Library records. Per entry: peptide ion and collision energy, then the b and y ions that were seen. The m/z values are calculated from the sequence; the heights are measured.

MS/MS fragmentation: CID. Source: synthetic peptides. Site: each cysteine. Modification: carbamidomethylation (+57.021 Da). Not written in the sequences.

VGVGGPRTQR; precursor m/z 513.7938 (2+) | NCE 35
157.097 10 b2
175.119 53 y1
256.166 11 b3
303.178 6 y2
312.185 14 b7²⁺
313.187 7 b4
329.193 9 y5²⁺
357.704 54 y6²⁺
370.208 8 b5
386.215 21 y7²⁺
404.225 22 y3
435.749 57 y8²⁺
464.260 25 y9²⁺
467.261 9 b6
560.326 13 y4
623.362 22 b7
657.379 7 y5
714.401 5 y6
724.410 10 b8
771.422 6 y7
852.469 100 b9
870.490 35 y8

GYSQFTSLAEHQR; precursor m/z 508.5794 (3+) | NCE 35
152.092 1 y2²⁺
175.119 1 y1
220.622 1 y3²⁺
221.092 8 b2
285.143 1 y4²⁺
303.178 1 y2
308.124 2 b3
320.662 1 y5²⁺
377.204 1 y6²⁺
420.720 2 y7²⁺
436.183 1 b4
440.236 1 y3
471.244 10 y8²⁺
544.778 15 y9²⁺
569.279 1 y4
583.251 1 b5
608.807 9 y10²⁺
640.316 1 y5
652.323 100 y11²⁺
675.310 1 b12²⁺
684.299 1 b6
733.855 1 y12²⁺
753.400 1 y6
771.331 1 b7
884.415 1 b8
941.480 1 y8
955.452 1 b9
1084.495 1 b10

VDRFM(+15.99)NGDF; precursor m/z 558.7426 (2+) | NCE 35
166.086 8 y1
215.103 2 b2
281.113 6 y2
333.157 2 b5²⁺
338.135 3 y3
371.204 11 b3
390.179 2 b6²⁺
418.690 1 b7²⁺
451.695 1 y7²⁺
452.178 8 y4
476.203 100 b8²⁺
509.208 4 y8²⁺
518.272 16 b4
599.213 4 y5
665.308 21 b5
746.281 6 y6
779.350 11 b6
836.372 13 b7
902.383 5 y7
951.399 30 b8
1017.409 3 y8

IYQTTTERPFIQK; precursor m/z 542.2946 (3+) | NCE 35
194.631 1 y3²⁺
268.166 1 y4²⁺
275.171 1 y2
277.155 66 b2
316.692 1 y5²⁺
388.255 1 y3
394.742 3 y6²⁺
405.213 18 b3
459.264 3 y7²⁺
497.254 3 b8²⁺
506.261 6 b4
509.788 9 y8²⁺
535.324 1 y4
607.309 2 b5
610.835 87 y10²⁺
619.314 1 b10²⁺
632.377 5 y5
674.865 7 y11²⁺
708.356 1 b6
739.886 4 b12²⁺
756.396 100 y12²⁺
788.478 1 y6
837.399 1 b7
917.520 1 y7
993.500 1 b8
1018.568 1 y8
1119.616 1 y9
1220.663 1 y10
1237.621 1 b10
1350.705 1 b11

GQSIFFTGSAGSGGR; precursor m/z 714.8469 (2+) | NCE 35
232.140 1 y2
273.119 6 b3
289.162 7 y3
296.146 1 y7²⁺
375.180 1 y9²⁺
376.194 11 y4
386.203 6 b4
433.215 36 y5
504.252 19 y6
522.249 5 y11²⁺
533.272 10 b5
591.284 23 y7
622.307 15 y13²⁺
648.306 64 y8
680.340 15 b6
686.336 2 y14²⁺
749.354 60 y9
781.388 16 b7
838.409 7 b8
896.422 75 y10
925.441 8 b9
996.479 12 b10
1043.490 100 y11
1053.500 6 b11
1140.532 5 b12
1156.575 13 y12
1197.553 2 b13
1243.607 16 y13
1254.575 2 b14

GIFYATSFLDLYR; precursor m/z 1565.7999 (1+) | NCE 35
451.266 100 y3
566.293 23 y4
653.329 9 b6
679.377 12 y5
826.446 34 y6
913.478 37 y7
1000.514 3 b9
1014.525 23 y8
1085.563 22 y9
1115.541 3 b10
1228.625 12 b11
1248.626 31 y10
1391.688 8 b12
1395.694 17 y11
1508.778 11 y12

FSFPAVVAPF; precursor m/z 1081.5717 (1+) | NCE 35
382.176 1 b3
433.245 1 y4
479.229 1 b4
532.313 5 y5
550.266 2 b5
603.350 6 y6
649.334 19 b6
700.403 23 y7
748.403 31 b7
819.440 100 b8
847.471 13 y8
916.493 38 b9
934.503 4 y9